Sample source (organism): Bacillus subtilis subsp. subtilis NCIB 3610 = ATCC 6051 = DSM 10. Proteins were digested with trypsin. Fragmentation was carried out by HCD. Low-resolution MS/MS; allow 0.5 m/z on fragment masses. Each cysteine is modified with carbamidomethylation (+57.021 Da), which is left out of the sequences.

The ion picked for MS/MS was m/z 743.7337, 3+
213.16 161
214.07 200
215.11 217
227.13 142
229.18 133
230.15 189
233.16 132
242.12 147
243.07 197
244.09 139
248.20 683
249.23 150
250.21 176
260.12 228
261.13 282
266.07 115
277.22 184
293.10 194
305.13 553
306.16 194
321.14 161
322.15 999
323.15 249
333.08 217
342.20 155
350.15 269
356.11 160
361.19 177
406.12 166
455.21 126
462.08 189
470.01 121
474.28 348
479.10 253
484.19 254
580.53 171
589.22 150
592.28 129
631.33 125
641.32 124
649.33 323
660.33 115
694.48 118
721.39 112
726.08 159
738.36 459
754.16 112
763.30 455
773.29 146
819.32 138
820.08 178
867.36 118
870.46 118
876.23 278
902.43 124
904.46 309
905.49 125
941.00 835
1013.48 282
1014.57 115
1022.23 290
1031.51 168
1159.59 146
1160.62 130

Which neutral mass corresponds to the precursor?
With 1.00728 as the proton mass, (m/z − 1.00728) × 3 = 2228.179 Da.

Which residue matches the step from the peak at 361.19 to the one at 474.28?
The separation is 113.09, consistent with leucine or isoleucine (L/I) at residue mass 113.08.

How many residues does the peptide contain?
A total of 18 residues.

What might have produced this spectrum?
WYELIVEHKEELADLITK (very high, 99%)

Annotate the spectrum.
322.15 a2
941.00 y16²⁺
248.20 y2
763.30 y13²⁺
474.28 y4
649.33 y11²⁺
1022.23 y17²⁺
876.23 y15²⁺
350.15 b2
479.10 b3
230.15 y2-H2O
361.19 y3
580.53 y10²⁺
1031.51 y9
589.22 y5
1159.59 y10
773.29 y7
819.32 y14²⁺
1160.62 y10 13C
592.28 b4
902.43 y8
660.33 y6